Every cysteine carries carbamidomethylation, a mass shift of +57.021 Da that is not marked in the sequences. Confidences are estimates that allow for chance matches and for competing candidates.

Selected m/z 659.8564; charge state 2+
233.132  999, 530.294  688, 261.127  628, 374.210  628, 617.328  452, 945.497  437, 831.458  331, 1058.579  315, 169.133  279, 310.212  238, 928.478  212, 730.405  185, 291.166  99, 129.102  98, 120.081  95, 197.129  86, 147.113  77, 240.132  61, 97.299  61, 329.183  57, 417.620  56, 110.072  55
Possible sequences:
* M(ox)LIVALDDREK | probable
Molecular formula: C56H99N15O19S
Monoisotopic mass: 1317.6962 Da
Intensity explained: 61%
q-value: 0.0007
Precursor neutral mass: 1317.698 Da
Order taken from the database: M1-L2, V4-E10
Matched peaks: {"129.102": "y1-H2O", "147.113": "y1", "197.129": "b2-CH4SO", "233.132": "a2", "261.127": "b2", "310.212": "b3-CH4SO", "374.210": "b3", "928.478": "y8-NH3", "945.497": "y8", "1058.579": "y9"}

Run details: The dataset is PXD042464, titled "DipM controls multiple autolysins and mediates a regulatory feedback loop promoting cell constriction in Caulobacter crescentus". The sample was taken from Caulobacter vibrioides. Cleaved with trypsin. Fragmentation by HCD; spectra measured on Q Exactive Plus.